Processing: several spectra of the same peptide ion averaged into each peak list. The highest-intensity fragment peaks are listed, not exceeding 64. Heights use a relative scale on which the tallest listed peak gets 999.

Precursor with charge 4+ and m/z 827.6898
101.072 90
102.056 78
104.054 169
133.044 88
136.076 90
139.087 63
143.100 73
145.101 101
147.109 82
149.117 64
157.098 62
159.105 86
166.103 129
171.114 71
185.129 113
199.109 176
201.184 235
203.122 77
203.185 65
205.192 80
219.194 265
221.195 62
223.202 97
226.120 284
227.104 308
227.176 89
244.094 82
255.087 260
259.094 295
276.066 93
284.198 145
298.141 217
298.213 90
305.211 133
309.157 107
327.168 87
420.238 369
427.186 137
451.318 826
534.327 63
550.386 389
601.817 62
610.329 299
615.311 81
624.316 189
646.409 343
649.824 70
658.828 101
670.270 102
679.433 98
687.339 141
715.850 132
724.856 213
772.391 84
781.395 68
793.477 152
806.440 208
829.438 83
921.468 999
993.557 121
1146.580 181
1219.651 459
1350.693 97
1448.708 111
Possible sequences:
1) (+304.21)-DLLC(+57.02)DPQTSGGLLLAVMPEAENEVK(+304.21) 0.99
Formula: C129[13C]14H239N35[15N]2O47S2
Calculated mass: 3306.7301 Da
Intensity explained: 68%
Protein match: Selenide, water dikinase (selD, P16456)
Protein's organism: Escherichia coli
Fragment assignments: 921.47 b5, 451.32 y1, 1219.65 y8, 550.39 y2, 420.24 b1, 646.41 b3, 227.10 internal PE, 610.33 y8^2, 226.12 internal PQ, 298.14 internal PEA, 806.44 b4, 1146.58 b7, 199.11 internal PE-CO, 104.05 imm(M), 793.48 y4, 284.20 internal GLL, 427.19 internal PEAE, 305.21 intact tag, 993.56 y6, 185.13 internal LA, 1448.71 b11, 309.16 internal PQT-H2O, 670.27 internal PEAENE, 679.43 y3, 1350.69 y9, 276.07 internal C(+57.02)D, 101.07 imm(Q), 298.21 internal LLA, 227.18 internal LL, 133.04 imm(C(cam)), 327.17 internal PQT, 244.09 internal EN, 102.06 imm(E), 171.11 internal GL, 601.82 y8-NH3^2

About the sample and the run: Sample from Escherichia coli. How were the ions fragmented? By HCD.